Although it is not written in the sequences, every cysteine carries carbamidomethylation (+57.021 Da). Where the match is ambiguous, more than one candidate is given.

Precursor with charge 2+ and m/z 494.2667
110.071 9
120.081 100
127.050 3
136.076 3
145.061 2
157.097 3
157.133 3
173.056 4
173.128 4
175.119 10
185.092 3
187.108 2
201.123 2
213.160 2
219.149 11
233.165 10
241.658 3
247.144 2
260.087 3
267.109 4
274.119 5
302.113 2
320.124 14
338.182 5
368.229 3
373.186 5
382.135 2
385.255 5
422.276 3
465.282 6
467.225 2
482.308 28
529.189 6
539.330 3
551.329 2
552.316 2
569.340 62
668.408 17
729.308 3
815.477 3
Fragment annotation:
y1 175.119
y3 385.255
y4 482.308
y4 2+ 241.658
y5 569.340
y6 668.408
y7 815.477
b2 173.056
b3 320.124
y3-NH3 368.229
y4-NH3 465.282
y5-H2O 551.329
y5-NH3 552.316
b3-H2O 302.113
a2 145.061
int(SP-CO) 157.097
int(SP) 185.092
int(VS) 187.108
int(FV-CO) 219.149
int(FV) 247.144
Imm-F 120.081
ID: GDFVSPPLR - confident, 99%
Molecular formula: C45H70N12O13
Calculated monoisotopic mass: 986.5185 Da
Precursor error: +0.3 ppm
Explained intensity: 78%
Measured neutral mass: 986.519 Da

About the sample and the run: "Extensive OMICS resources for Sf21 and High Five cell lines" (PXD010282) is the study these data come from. Species listed for the study: Spodoptera frugiperda and Trichoplusia ni. Conditions of this sample: strain: Sf21; material: cells; extract: tryptic peptides, high pH reversed-phase prefractionated; method: MaxQuant Andromeda peak list, HCD FTMS. The digest was prepared with trypsin. The software merged each recognised isotope cluster into one peak at charge 1.